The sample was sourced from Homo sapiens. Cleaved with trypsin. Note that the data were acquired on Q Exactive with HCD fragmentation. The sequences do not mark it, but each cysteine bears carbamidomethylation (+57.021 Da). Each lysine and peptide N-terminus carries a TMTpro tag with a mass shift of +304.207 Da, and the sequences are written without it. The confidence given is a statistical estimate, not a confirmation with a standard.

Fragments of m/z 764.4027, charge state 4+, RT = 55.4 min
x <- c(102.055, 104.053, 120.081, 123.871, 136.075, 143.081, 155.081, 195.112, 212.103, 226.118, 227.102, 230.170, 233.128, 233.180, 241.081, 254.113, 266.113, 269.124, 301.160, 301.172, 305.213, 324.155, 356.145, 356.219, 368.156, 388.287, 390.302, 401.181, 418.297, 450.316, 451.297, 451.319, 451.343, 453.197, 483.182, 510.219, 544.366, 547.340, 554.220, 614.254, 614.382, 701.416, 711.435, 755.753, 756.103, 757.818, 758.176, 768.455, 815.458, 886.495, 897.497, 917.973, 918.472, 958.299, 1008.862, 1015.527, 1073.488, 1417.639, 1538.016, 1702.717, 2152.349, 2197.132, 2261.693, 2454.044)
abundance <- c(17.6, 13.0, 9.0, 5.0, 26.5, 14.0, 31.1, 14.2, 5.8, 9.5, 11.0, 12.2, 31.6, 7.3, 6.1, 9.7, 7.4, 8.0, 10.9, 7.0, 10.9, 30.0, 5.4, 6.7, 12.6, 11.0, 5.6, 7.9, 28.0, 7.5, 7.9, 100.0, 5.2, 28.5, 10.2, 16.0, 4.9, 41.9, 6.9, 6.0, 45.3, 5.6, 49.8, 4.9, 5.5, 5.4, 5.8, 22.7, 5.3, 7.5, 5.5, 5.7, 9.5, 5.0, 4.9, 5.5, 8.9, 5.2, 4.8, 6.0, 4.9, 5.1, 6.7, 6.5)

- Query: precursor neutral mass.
  The m/z less the proton mass (1.00728), all multiplied by 4, is 3053.582 Da.

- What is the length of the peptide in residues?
  23 residues long.

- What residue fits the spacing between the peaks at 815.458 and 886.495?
  gap=71.037; residue=alanine (A); residue mass=71.037

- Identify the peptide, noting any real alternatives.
  LEPGGGAEAQAVRYMPPEEGPYK
Match confidence: near certain
Alternatives: -

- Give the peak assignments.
  451.32 y1 | 614.38 y2 | 711.44 y3 | 356.22 y3(2+) | 768.46 y4 | 897.50 y5 | 418.30 b1 | 547.34 b2 | 701.42 b4 | 815.46 b6 | 886.50 b7 | 1015.53 b8 | 917.97 b15(2+) | 390.30 a1 | 155.08 PG internal | 195.11 PP internal | 212.10 PGG internal | 227.10 EP internal | 269.12 PGGG internal | 324.16 PPE internal | 356.15 PEE internal | 453.20 PPEE internal | 510.22 PPEEG internal | 102.06 immonium E | 104.05 immonium M | 136.08 immonium Y | 305.21 whole tag | 918.47 b15(2+) M+1

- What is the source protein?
  Filamin-C (FLNC, Q14315), residues 1015 to 1037.

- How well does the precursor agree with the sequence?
  The expected m/z is 764.4017, making the error +1.3 ppm.

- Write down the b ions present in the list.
  b1, b2, b4, b6, b7, b8 and b15.

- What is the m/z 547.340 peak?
  The signal at m/z 547.340 corresponds to b2, namely the first 2 residues (LE), charge 1+.